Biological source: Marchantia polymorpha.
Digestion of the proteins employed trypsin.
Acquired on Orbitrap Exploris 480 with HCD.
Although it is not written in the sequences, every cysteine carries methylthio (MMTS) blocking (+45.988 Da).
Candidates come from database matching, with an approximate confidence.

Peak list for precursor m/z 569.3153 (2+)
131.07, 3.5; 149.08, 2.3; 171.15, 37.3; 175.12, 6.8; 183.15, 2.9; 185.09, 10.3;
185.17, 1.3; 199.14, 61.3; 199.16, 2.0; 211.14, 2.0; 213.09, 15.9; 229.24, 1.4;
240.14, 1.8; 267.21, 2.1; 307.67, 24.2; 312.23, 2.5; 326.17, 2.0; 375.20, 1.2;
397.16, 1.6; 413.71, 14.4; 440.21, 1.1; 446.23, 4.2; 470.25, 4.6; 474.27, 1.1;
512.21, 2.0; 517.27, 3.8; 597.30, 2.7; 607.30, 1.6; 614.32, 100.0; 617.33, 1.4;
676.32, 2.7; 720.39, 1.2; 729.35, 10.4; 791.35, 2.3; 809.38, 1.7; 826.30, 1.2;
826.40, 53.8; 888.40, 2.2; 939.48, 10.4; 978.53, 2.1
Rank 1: VVLPDPAAAER
Probability correct: 99%
PTMs: none; Calculated monoisotopic mass: 1136.6190 Da; Cleavages seen: 8 of 10; Observed mass: 1136.616 Da
Peak assignments: y6 = 614.32, b2 = 199.14, y8 = 826.40, a2 = 171.15, y6++ = 307.67, internal-PD = 213.09, y8++ = 413.71, y7 = 729.35, y9 = 939.48, internal-PD-CO = 185.09, y1 = 175.12, y9++ = 470.25, y4 = 446.23, y5 = 517.27, internal-LP-CO = 183.15, y6-NH3 = 597.30, b3 = 312.23, internal-LPD = 326.17, internal-LP = 211.14, internal-PAA = 240.14, y8-NH3 = 809.38, y3 = 375.20, internal-PAAAE = 440.21